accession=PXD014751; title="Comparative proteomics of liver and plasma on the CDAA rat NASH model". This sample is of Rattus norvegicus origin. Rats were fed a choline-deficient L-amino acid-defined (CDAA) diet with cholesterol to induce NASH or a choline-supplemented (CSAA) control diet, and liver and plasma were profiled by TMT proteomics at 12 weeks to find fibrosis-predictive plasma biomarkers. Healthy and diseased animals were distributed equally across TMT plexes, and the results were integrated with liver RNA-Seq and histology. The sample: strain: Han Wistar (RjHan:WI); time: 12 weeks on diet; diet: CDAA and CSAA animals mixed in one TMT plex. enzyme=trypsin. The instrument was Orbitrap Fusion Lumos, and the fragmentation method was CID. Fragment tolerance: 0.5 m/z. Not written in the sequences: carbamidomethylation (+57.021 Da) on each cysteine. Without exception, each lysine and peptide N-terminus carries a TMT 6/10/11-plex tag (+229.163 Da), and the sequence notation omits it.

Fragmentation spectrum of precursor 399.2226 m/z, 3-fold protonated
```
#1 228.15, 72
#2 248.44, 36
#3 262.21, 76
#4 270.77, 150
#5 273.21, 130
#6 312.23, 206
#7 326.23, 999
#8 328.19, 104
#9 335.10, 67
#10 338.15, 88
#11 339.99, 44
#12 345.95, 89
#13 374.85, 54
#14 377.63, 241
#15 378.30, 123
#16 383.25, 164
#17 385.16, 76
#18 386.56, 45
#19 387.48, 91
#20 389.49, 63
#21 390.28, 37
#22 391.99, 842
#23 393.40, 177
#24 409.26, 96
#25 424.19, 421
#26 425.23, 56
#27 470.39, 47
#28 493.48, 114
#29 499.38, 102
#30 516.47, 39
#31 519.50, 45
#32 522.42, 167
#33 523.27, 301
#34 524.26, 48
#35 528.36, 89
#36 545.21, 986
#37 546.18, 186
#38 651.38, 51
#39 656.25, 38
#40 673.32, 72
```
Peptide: GHVQPIRC (98%)
PTMs: only the fixed ones; Calculated mass: 1194.6495 Da; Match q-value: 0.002; Specificity: one end was not made by the enzyme; Residues the ladder does not order: G1-H2, R7-C8
Ion assignments: b4++ (326.23) | y4+ (545.21) | b2+ (424.19) | b3+ (523.27) | y4+ 13C (546.18) | precursor-H2O+++ (393.40) | y4++ (273.21) | b3++ (262.21) | y5+ (673.32) | y2+ (335.10) | b2+ 13C (425.23) | b5++ (374.85) | b4+ (651.38) | b3+ 13C (524.26)